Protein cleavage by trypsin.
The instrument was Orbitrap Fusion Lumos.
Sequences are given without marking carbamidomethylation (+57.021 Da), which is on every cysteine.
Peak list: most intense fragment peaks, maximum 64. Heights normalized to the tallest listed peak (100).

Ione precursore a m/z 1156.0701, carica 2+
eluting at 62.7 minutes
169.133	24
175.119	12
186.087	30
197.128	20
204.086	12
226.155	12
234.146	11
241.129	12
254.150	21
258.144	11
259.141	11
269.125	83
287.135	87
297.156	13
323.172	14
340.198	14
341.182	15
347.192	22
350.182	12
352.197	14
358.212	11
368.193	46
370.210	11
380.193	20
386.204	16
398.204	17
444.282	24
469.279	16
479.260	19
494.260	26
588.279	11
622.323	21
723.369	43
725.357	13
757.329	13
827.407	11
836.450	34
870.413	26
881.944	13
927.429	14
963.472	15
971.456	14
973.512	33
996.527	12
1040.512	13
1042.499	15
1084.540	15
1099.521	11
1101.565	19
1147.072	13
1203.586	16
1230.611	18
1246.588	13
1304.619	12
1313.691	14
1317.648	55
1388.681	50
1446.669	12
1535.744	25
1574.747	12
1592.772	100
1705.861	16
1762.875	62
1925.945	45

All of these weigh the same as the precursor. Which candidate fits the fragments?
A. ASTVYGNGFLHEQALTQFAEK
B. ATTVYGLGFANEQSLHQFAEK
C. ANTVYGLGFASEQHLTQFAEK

C
Per candidate, the matched b and y ions number 5 for A, 3 for B and 20 for C.

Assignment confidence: confident
Explained peaks: b2 186.087 | y2-18 258.144 | a3 259.141 | b3-18 269.125 | b3 287.135 | y3 347.192 | internal HLT 352.197 | b4-18 368.193 | b4 386.204 | y4 494.260 | b6-18 588.279 | y5 622.323 | y6 723.369 | y7 836.450 | y16^2+ 881.944 | y17^2+ 963.472 | y8 973.512 | y9-17 1084.540 | y9 1101.565 | p-18^2+ 1147.072 | y10 1230.611 | y11 1317.648 | y12 1388.681 | y13 1535.744 | y14-18 1574.747 | y14 1592.772 | y15 1705.861 | y16 1762.875 | y17 1925.945